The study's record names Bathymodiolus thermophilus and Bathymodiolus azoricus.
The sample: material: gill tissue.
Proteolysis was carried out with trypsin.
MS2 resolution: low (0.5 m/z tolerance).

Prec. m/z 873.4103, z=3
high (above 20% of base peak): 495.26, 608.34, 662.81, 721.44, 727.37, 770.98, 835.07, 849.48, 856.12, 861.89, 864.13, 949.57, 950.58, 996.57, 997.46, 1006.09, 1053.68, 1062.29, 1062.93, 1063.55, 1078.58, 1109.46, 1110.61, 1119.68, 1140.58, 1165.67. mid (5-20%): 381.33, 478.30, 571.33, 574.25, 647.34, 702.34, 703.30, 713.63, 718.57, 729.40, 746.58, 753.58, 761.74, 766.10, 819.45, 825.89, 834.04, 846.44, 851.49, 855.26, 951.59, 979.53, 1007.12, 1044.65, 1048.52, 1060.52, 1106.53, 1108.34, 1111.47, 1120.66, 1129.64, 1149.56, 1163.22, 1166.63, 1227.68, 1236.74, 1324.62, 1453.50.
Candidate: YDRESTDEISQESQTQLLNSFK, firm
Mods: none
Theoretical neutral mass: 2617.2144 Da
Precursor mass error: -2.0 ppm
Precursor neutral mass: 2617.209 Da
Peaks accounted for:
- y3, 381.33
- y4, 495.26
- y5, 608.34
- b11^2, 662.81
- y6, 721.44
- b12^2, 727.37
- y13-H2O^2, 746.58
- b13^2, 770.98
- b14-H2O^2, 825.89
- b14^2, 835.07
- y7, 849.48
- b16^2, 949.57
- y8, 950.58
- y8 M+1, 951.59
- b17^2, 1006.09
- b18-H2O^2, 1053.68
- b18^2, 1062.29
- y9, 1078.58
- b9, 1109.46
- b9 M+1, 1110.61
- b19^2, 1119.68
- b20^2, 1163.22
- y10, 1165.67
- y10 M+1, 1166.63
- b21-H2O^2, 1227.68
- b21^2, 1236.74
- b11, 1324.62
- b12, 1453.50